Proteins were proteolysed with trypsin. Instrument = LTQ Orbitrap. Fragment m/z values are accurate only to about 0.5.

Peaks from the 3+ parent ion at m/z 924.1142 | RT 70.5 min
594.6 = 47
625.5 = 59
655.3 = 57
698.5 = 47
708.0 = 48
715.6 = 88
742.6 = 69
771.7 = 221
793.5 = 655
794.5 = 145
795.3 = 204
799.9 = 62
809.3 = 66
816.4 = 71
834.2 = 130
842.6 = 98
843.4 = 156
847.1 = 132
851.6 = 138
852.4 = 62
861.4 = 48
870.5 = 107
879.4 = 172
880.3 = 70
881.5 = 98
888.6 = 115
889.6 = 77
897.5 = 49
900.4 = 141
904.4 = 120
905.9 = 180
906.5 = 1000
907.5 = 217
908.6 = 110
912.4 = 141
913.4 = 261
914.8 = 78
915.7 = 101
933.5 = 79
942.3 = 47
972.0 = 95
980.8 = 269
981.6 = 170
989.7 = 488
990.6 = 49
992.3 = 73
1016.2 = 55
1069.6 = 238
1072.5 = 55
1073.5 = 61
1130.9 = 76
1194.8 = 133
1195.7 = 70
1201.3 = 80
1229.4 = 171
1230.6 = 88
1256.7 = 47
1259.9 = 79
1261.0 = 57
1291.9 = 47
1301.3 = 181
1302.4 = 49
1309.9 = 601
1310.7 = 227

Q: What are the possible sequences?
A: AYHEQLTVAEITNAC[Carbamidomethyl]FEPANQMVK[Label:13C(6)] [0.99]

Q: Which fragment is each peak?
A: y5 = 625.5, y7 = 793.5, y9 = 1069.6, y10 = 1229.4, y12++ = 708.0, y15++ = 879.4, b7 = 843.4, b8 = 942.3, b14++ = 771.7, b15++ = 851.6, b17++ = 989.7, b19++ = 1073.5, b21++ = 1194.8, b23++ = 1309.9, y8-H2O = 904.4, b15-H2O++ = 842.6, y7 isotope = 794.5, y10 isotope = 1230.6

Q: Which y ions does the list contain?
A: y5, y7, y9, y10, y12 and y15.